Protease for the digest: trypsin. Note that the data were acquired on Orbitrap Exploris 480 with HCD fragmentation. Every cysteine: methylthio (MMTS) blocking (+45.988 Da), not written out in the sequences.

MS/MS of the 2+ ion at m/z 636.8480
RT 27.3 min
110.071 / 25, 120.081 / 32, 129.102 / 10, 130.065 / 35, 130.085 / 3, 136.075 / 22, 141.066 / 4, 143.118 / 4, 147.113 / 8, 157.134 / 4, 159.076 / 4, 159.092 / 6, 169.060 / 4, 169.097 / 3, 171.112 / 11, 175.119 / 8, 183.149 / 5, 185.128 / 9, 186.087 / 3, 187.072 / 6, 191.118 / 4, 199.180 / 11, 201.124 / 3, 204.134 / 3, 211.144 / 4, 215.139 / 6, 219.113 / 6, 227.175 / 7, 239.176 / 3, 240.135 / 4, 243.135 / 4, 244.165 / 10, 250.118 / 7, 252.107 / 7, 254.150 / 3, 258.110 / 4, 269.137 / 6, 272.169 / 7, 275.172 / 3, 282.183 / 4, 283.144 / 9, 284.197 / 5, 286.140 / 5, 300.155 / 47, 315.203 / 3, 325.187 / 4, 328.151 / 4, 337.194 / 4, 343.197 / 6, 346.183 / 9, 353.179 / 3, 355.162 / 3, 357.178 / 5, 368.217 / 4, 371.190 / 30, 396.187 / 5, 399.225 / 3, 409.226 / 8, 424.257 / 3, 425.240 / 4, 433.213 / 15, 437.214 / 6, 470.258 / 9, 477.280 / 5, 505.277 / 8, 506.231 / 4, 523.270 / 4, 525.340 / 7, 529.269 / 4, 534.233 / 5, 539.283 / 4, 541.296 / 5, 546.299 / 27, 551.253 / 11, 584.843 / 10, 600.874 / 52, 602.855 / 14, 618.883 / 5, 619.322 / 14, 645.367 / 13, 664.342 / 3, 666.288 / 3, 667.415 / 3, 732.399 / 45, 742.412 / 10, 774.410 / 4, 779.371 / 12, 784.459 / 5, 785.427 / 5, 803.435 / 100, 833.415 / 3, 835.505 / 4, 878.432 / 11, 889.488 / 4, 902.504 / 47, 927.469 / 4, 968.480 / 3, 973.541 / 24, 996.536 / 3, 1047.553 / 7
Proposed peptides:
#1 ADLAVASVLSGNR [99%]
Mods: none
Mass error: -1.5 ppm
Backbone bonds with an ion: 10 of 12
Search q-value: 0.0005
Neutral mass: 1271.681 Da
Stretches of unproven order: A1-D2, G11-N12
What each peak is: y1 = 175.119, y3 = 346.183, y4 = 433.213, y5 = 546.299, y6 = 645.367, y7 = 732.399, y8 = 803.435, y9 = 902.504, y10 = 973.541, b2 = 187.072, b3 = 300.155, b4 = 371.190, b5 = 470.258, b6 = 541.296, y5-NH3 = 529.269, y8-H2O = 785.427, b2-H2O = 169.060, b4-H2O = 353.179, a2 = 159.076, a4 = 343.197, int(AV-CO) = 143.118, int(LA-CO) = 157.134, int(AV) = 171.112, int(LA) = 185.128, int(LS) = 201.124, int(LAV) = 284.197, int(DLAV) = 399.225